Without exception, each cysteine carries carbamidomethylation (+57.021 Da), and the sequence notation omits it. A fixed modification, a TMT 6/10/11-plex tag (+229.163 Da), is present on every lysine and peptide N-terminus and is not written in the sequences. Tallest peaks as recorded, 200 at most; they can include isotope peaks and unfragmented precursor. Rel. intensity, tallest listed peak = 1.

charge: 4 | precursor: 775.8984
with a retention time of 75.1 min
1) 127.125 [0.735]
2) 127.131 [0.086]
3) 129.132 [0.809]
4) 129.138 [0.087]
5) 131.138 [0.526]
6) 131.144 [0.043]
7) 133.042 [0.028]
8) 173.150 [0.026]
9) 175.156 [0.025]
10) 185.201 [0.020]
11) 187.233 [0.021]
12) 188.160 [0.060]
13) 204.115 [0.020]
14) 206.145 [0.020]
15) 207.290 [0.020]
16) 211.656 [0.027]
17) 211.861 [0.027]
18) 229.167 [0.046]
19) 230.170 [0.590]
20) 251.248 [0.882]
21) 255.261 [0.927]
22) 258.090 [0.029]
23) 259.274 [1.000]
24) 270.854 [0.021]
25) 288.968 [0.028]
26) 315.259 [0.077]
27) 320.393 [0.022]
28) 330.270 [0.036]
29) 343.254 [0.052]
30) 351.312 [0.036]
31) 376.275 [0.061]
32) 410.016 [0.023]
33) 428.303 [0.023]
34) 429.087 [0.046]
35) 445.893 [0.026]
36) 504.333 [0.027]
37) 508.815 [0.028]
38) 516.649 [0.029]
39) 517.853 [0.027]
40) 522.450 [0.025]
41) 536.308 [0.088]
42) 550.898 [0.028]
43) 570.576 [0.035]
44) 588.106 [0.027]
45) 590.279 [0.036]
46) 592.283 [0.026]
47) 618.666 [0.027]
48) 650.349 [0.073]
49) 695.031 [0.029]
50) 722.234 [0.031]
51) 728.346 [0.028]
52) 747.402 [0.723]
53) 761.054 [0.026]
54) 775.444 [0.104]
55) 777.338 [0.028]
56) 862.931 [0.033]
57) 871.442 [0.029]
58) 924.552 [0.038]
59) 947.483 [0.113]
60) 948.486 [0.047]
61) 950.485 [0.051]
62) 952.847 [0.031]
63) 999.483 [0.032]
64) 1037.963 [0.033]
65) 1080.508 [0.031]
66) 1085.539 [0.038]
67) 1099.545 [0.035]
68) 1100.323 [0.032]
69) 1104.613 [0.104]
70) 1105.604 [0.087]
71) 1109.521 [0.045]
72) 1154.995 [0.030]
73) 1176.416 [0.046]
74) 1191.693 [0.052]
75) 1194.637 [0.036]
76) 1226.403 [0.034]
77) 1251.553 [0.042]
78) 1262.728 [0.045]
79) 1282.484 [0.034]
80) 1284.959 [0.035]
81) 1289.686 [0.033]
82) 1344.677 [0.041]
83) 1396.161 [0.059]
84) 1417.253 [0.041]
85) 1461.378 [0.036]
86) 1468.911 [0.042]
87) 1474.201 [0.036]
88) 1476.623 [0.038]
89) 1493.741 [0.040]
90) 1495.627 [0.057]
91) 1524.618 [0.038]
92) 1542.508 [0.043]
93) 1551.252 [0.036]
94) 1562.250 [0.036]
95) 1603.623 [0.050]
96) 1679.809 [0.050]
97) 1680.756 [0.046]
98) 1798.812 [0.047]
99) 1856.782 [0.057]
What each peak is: y1 376.275, y2 536.308, y3 650.349, y4 747.402, y6 1191.693, y7 1262.728, b1 343.254, b5 1104.613, b7-17 1344.677, a1 315.259, immonium C(cam) 133.042, whole tag 230.170, reporter ion 127.125, reporter ion 127.131, reporter ion 129.132, reporter ion 129.138, reporter ion 131.138, reporter ion 131.144
Shortlist: {"LCEKDCPCETSASKPNCK": "90%"}
Modifications: only the fixed ones
Molecular formula: C117[13C]16H222N30[15N]4O41S4
Calculated monoisotopic mass: 3099.5633 Da
Precursor mass error: +0.4 ppm
Matched intensity: 43%
Bond coverage: 8 of 17
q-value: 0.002
Protein: Sarcoplasmic reticulum histidine-rich calcium-binding protein (MGAL_10B062882, A0A8B6BNY1)
Order taken from the database: C2-D5, C6-S11, S13-K14

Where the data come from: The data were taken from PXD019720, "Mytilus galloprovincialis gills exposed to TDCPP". Sample origin: Mytilus galloprovincialis. Conditions of this sample: run type: fraction series; material: gills; mixed conditions: control, solvent control (acetone) and TDCPP 10 µg/L at 7 and 28 days; extract: high pH reversed-phase peptide fraction; fraction: fraction 5. Protein cleavage by trypsin. Which instrument? LTQ Orbitrap Elite.